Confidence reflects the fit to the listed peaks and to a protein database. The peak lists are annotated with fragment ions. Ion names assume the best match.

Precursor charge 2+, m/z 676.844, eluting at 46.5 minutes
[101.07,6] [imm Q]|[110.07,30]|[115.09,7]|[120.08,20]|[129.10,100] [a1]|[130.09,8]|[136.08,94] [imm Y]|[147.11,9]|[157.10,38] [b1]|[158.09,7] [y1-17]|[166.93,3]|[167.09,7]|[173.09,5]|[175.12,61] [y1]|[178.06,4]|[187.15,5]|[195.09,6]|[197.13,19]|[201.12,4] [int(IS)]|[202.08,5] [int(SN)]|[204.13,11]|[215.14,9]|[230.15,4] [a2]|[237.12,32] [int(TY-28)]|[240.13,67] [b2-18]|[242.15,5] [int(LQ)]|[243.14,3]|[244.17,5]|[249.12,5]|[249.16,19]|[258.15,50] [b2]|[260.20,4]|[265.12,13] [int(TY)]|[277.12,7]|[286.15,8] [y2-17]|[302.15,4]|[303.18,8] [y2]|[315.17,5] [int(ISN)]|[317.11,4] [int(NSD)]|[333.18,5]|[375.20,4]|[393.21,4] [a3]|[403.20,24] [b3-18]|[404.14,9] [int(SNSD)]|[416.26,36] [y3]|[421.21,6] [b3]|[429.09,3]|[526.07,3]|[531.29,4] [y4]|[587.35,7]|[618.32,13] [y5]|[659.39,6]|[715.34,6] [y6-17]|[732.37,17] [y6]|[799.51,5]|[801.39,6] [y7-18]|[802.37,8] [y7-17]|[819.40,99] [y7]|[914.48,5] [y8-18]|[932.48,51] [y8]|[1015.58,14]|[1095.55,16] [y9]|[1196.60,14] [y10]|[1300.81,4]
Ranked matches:
1. (carb)-ITYISNSDLQR (prob. 0.99)
PTMs: carbamylation on the N-terminus; Molecular formula: C57H93N17O21; Theoretical neutral mass: 1351.6732 Da; Share of listed intensity explained: 77%; Protein match: Toll-like receptor 2 (TLR2, O60603); Residues: 64-74; Species: Homo sapiens; Measured neutral mass: 1351.673 Da

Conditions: Derived from Homo sapiens. The enzyme used for digestion was trypsin. Precursors were fragmented using HCD.